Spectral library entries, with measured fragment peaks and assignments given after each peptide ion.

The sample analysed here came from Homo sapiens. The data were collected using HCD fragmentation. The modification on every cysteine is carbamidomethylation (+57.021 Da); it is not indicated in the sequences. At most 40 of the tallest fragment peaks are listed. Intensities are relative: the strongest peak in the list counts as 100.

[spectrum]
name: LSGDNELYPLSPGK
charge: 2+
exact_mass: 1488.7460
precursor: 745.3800
{110.07, 6%}
{120.08, 25%}
{129.10, 14%} y1-H2O
{130.09, 6%} y1-NH3
{136.08, 13%} imm. Y
{143.12, 9%}
{147.11, 13%} y1
{171.08, 12%}
{171.11, 13%}
{173.13, 4%} a2
{201.12, 11%} b2
{204.14, 12%} y2
{219.08, 17%}
{247.07, 4%}
{261.16, 9%}
{262.15, 24%}
{284.20, 11%}
{301.19, 71%} y3
{319.20, 6%}
{330.18, 4%}
{357.18, 4%} int(NEL)
{374.24, 10%}
{388.22, 27%} y4
{571.24, 5%}
{576.34, 12%}
{579.27, 5%}
{598.26, 4%} b6-H2O
{598.36, 100%} y6
{599.24, 18%} b6-NH3
{616.26, 4%} b6
{663.37, 24%}
{703.34, 18%}
{761.42, 35%} y7
{762.29, 9%}
{841.44, 28%}
{874.50, 12%} y8
{892.41, 10%} b8
{1117.58, 4%} y10
{1172.52, 4%}
{1289.65, 11%} y12
Certainty: 0.99

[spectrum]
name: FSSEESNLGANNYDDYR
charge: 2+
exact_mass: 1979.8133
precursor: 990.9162
{102.06, 6%} imm. E
{120.08, 37%} imm. F
{129.10, 12%}
{136.08, 10%} imm. Y
{147.11, 7%}
{169.10, 8%}
{175.12, 27%} y1
{189.09, 7%}
{199.07, 10%}
{207.11, 11%} a2
{214.12, 10%}
{217.08, 18%}
{235.11, 15%} b2
{241.08, 6%} int(EE-H2O)
{259.09, 10%} int(EE)
{279.13, 13%}
{286.11, 6%}
{304.13, 16%} b3-H2O
{328.11, 10%} int(SEE-H2O)
{338.18, 91%} y2
{346.12, 16%} int(SEE)
{415.15, 9%}
{433.16, 14%}
{453.21, 23%} y3
{454.20, 11%}
{568.24, 12%} y4
{659.35, 9%}
{716.33, 6%}
{731.30, 11%} y5
{845.34, 13%} y6
{887.47, 8%}
{959.38, 26%} y7
{1030.43, 20%} y8
{1070.42, 10%} y9-NH3
{1087.44, 100%} y9
{1200.53, 27%} y10
{1314.66, 91%}
{1384.58, 7%} y12-NH3
{1401.61, 26%} y12
{1530.64, 9%} y13
Certainty: 0.99

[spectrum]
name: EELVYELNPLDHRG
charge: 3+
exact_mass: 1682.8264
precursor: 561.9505
{101.07, 15%}
{102.06, 28%} a1
{110.07, 24%} imm. H
{120.08, 83%}
{129.10, 51%}
{136.08, 89%} imm. Y
{147.11, 16%}
{159.11, 14%}
{175.12, 29%}
{185.16, 30%}
{197.13, 11%}
{201.12, 11%}
{228.13, 13%} int(LN)
{231.10, 34%} a2
{235.14, 17%}
{241.08, 19%} b2-H2O
{251.15, 14%}
{259.09, 36%} b2
{265.12, 30%} int(YE-CO)
{293.11, 60%} int(YE)
{310.18, 24%}
{326.17, 16%} int(PLD)
{347.68, 32%} y6++
{354.16, 31%} b3-H2O
{364.23, 14%}
{369.20, 71%} y3
{372.17, 13%} b3
{392.18, 11%} int(VYE)
{404.71, 13%} y7++
{431.74, 13%}
{461.25, 12%} y8++
{484.22, 20%} y4
{522.30, 11%}
{607.30, 38%} y10++
{619.36, 90%}
{694.36, 100%} y6
{808.40, 39%} y7
{921.49, 20%} y8
{933.51, 11%}
{1050.52, 12%} y9
Certainty: 0.99